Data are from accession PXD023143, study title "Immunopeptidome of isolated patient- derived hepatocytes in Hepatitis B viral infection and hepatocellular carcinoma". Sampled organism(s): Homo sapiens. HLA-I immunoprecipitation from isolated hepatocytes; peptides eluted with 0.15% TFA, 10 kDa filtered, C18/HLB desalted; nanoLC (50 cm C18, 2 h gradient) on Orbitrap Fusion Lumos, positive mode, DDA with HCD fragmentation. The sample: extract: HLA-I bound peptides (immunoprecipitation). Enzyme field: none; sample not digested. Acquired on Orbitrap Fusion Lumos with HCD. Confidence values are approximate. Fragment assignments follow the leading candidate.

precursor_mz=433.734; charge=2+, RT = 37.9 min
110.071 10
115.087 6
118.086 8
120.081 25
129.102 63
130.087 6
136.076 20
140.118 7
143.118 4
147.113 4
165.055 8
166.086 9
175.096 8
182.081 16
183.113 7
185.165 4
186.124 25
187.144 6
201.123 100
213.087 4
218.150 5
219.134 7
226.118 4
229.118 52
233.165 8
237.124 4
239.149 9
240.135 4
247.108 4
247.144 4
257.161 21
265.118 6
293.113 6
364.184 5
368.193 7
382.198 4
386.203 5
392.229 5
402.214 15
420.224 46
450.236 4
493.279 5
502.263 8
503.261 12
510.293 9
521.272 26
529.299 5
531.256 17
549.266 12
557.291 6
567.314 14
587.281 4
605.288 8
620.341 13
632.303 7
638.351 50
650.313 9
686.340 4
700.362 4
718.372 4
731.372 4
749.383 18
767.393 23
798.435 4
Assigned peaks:
  118.086 y1 +V
  219.134 y2 +T
  382.198 y3 +Y
  510.293 y4 +K
  567.314 y5 +G
  638.351 y6 +A
  767.393 y7 +E
  229.118 b2 +VE
  749.383 b7
  364.184 y3-H2O
  620.341 y6-H2O
  731.372 b7-H2O
  201.123 a2
  257.161 internal AGK
  386.203 internal EAGK
  420.224 internal AGKY
  450.236 internal GKYT
  136.076 Imm-Y
Top candidate: VEAGKYTV
Probability: 99%
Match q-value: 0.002 | Protein match: Hydroxymethylglutaryl-CoA synthase, mitochondrial (HMGCS2, P54868) | Precursor neutral mass: 865.453 Da